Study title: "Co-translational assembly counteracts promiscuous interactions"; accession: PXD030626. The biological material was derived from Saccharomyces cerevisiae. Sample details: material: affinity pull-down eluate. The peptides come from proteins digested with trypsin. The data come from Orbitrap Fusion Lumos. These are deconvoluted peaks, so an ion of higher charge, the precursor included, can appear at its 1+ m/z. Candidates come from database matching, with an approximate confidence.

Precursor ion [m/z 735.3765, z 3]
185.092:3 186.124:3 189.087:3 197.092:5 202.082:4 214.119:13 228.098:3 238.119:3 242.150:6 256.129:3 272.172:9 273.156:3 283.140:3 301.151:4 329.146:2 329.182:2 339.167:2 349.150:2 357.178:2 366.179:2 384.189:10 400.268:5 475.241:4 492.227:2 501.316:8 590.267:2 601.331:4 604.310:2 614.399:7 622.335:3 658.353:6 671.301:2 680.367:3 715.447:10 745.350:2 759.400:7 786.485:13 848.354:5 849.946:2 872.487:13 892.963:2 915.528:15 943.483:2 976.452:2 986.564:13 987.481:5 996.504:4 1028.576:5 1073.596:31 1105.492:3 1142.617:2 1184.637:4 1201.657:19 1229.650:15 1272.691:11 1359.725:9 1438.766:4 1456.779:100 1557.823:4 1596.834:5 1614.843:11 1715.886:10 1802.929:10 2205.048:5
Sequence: VNSTSTGTPSAQSAEATLTKPR - 99%
Modified residues: none | Chemical formula: C90H154N28O36 | Error: -0.2 ppm | Bonds covered: 19 of 21 | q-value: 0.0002 | Protein's organism: Saccharomyces cerevisiae | Observed mass: 2203.108 Da | Order not fixed by the main ion series: V1-N2, P21-R22
Assignments:
int(PS): 185.092
a2: 186.124
int(ST): 189.087
b2-NH3: 197.092
int(NS): 202.082
b2: 214.119
int(GTP-H2O): 238.119
int(GTP): 256.129
y2: 272.172
a3: 273.156
b3-H2O: 283.140
b3: 301.151
int(TGTP): 357.178
b4-H2O: 384.189
y3: 400.268
y4: 501.316
y11++: 601.331
y5: 614.399
y13++: 680.367
y6: 715.447
y7: 786.485
y18-H2O++: 892.963
y8: 915.528
y19-H2O++: 943.483
y9: 986.564
y10: 1073.596
y11-NH3: 1184.637
y11: 1201.657
y12: 1272.691
y13: 1359.725
y14-H2O: 1438.766
y14: 1456.779
y15: 1557.823
y16-H2O: 1596.834
y16: 1614.843
y17: 1715.886
y18: 1802.929